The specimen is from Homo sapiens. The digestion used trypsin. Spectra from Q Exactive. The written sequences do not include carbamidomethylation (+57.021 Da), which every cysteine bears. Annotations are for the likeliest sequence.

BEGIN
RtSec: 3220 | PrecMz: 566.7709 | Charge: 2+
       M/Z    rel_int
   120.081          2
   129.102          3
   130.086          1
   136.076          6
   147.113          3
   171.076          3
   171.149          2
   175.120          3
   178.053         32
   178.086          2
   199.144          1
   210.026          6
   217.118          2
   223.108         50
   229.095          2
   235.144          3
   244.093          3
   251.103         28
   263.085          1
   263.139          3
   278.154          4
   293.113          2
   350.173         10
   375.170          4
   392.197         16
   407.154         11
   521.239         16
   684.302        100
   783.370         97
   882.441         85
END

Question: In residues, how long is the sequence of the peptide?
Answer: Peptide length = 9 residues.

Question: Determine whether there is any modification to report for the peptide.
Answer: No, none.

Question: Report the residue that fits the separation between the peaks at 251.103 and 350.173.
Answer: The difference is 99.070, which corresponds to valine (V), residue mass 99.068.

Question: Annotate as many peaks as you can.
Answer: 684.302 [y5] | 783.370 [y6] | 882.441 [y7] | 223.108 [a2] | 251.103 [b2] | 521.239 [y4] | 392.197 [y3] | 407.154 [internal YEN] | 350.173 [b3] | 136.076 [Imm-Y] | 375.170 [y3-NH3] | 278.154 [y2] | 129.102 [y1-H2O] | 244.093 [internal EN] | 263.139 [internal YV] | 235.144 [internal YV-CO] | 147.113 [y1] | 171.149 [internal VV-CO] | 293.113 [internal YE] | 130.086 [y1-NH3] | 199.144 [internal VV]

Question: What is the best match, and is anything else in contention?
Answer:
1) SYVVYENMK - confident, 99%

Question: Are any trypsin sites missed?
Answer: No missed sites.